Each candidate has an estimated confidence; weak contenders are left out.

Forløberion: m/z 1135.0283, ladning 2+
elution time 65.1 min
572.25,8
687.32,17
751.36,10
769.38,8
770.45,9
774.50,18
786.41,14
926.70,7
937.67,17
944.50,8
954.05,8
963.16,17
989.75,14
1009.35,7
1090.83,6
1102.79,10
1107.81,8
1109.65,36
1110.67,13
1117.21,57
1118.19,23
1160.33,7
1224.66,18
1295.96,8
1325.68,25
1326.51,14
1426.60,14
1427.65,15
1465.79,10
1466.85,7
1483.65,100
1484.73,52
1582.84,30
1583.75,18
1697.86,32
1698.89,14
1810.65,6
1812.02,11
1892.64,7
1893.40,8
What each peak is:
  774.50 y(7)
  937.67 y(8)
  1109.65 y(10)
  1224.66 y(11)
  1325.68 y(12)
  1426.60 y(13)
  1483.65 y(14)
  1697.86 y(16)
  963.16 y(18)^2
  572.25 b(5)
  786.41 b(7)
  944.50 b(9)
  1812.02 b(17)
  1465.79 y(14)-H2O
  954.05 y(18)-H2O^2
  989.75 y(19)-H2O^2
  769.38 b(7)-NH3
  926.70 b(9)-H2O
  1892.64 b(18)-H2O
  687.32 b(6) or y(6)
  1582.84 y(15) or b(15)
  1110.67 y(10) 13C
  1326.51 y(12) 13C
  1427.65 y(13) 13C
  1484.73 y(14) 13C
  1698.89 y(16) 13C
Ranked matches: {"SWANLDVGTTDGDYSNDVIAR": "99%"}
Modified residues: none
Elemental formula: C96H145N27O37
Error: +5.5 ppm
Explained intensity: 74%
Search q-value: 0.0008
Observed mass: 2268.042 Da
Order not shown by the fragments: S1-A3, N4-L5, D6-V7, G12-D13, S15-D17, V18-R21

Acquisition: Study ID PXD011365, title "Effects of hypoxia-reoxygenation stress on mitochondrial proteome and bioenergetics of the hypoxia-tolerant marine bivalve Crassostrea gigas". Species: Magallana gigas. Sample details: material: gill mitochondria. Cleaved with trypsin. Ion dissociation was performed by CID. Fragment m/z values are accurate only to about 0.5.